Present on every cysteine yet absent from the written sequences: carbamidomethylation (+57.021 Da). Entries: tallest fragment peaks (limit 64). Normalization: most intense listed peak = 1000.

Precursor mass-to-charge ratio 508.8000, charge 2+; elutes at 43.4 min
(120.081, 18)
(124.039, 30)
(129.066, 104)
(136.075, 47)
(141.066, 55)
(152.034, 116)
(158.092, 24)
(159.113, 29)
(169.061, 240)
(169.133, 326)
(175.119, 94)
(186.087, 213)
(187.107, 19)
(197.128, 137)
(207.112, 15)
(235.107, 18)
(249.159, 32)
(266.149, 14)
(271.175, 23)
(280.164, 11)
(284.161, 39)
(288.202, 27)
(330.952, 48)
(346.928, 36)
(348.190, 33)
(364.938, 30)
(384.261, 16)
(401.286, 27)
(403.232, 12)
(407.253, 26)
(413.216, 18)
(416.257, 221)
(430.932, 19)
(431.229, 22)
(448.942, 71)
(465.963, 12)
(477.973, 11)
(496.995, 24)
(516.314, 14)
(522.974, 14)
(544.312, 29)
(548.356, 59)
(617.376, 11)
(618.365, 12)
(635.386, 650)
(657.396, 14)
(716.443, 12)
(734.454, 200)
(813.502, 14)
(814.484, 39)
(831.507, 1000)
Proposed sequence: GQPVSFLLR
Confidence: 0.99
Lower-ranked matches: none
Chemical formula: C47H77N13O12
Calculated mass: 1015.5815 Da
Intensity explained: 84%
From protein: Arginase-2, mitochondrial (ARG2, P78540)
Protein positions: 161-169
Taxon: Homo sapiens
Order not fixed by the main ion series: G1-Q2
Marked peaks:
(120.081, 18) imm(F)
(124.039, 30) unknown
(129.066, 104) unknown
(136.075, 47) unknown
(141.066, 55) unknown
(152.034, 116) unknown
(158.092, 24) a2
(159.113, 29) internal VS-CO
(169.061, 240) b2-NH3
(169.133, 326) internal PV-CO
(175.119, 94) y1
(186.087, 213) b2
(187.107, 19) internal VS
(197.128, 137) internal PV
(207.112, 15) internal SF-CO
(235.107, 18) internal SF
(249.159, 32) unknown
(266.149, 14) internal PVS-H2O
(271.175, 23) y2-NH3
(280.164, 11) unknown
(284.161, 39) internal PVS
(288.202, 27) y2
(330.952, 48) unknown
(346.928, 36) unknown
(348.190, 33) internal SFL
(364.938, 30) unknown
(384.261, 16) y3-NH3
(401.286, 27) y3
(403.232, 12) unknown
(407.253, 26) y7-H2O²⁺
(413.216, 18) unknown
(416.257, 221) y7²⁺
(430.932, 19) unknown
(431.229, 22) internal PVSF
(448.942, 71) unknown
(465.963, 12) unknown
(477.973, 11) unknown
(496.995, 24) unknown
(516.314, 14) unknown
(522.974, 14) unknown
(544.312, 29) internal PVSFL
(548.356, 59) y4
(617.376, 11) y5-H2O
(618.365, 12) y5-NH3
(635.386, 650) y5
(657.396, 14) internal PVSFLL
(716.443, 12) y6-H2O
(734.454, 200) y6
(813.502, 14) y7-H2O
(814.484, 39) y7-NH3
(831.507, 1000) y7

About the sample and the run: Sample species: Homo sapiens. Which fragmentation method? HCD.